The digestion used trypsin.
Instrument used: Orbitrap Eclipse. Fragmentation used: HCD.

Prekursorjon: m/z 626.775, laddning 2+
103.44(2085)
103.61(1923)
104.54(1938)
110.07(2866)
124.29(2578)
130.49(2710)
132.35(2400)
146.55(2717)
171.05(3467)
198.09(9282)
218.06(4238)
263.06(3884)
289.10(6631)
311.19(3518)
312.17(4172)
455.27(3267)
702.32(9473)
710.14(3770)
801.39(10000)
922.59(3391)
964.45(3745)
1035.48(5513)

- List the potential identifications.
  GC[+57.0215]AYVC[+57.0215]MVHR
ID confidence: very high

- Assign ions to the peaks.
  110.07 imm(H), 218.06 b2, 289.10 b3, 312.17 y2, 702.32 y5, 801.39 y6, 964.45 y7, 1035.48 y8

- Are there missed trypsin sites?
  No missed cleavages.

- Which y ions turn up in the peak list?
  y2, y5, y6, y7 and y8.

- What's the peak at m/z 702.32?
  The ion observed at m/z 702.32 is y5. It represents the last 5 residues (CMVHR), charge 1+.